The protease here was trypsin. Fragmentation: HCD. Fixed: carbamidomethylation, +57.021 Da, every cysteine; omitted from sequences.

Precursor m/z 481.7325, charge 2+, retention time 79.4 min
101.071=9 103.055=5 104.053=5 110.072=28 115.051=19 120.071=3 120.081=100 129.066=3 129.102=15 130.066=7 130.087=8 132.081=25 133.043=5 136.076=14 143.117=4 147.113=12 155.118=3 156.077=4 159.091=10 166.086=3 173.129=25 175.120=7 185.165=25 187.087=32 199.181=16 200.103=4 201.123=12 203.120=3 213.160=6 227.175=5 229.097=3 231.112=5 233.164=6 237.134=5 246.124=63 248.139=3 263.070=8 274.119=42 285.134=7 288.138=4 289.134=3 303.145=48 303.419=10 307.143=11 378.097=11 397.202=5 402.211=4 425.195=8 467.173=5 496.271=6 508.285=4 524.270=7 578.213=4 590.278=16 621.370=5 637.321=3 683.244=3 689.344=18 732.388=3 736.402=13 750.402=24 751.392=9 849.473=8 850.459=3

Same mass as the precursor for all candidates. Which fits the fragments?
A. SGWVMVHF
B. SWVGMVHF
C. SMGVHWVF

B

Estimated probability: 0.95
Identified fragments:
120.081  imm F
246.124  a(2)
303.145  y(2)
274.119  b(2)
110.072  imm H
689.344  y(6)
590.278  y(5)
159.091  imm W
425.195  int(GMVH)
285.134  y(2)-H2O
104.053  imm M
237.134  int(VH)
288.138  int(VGM)
402.211  y(3)
166.086  y(1)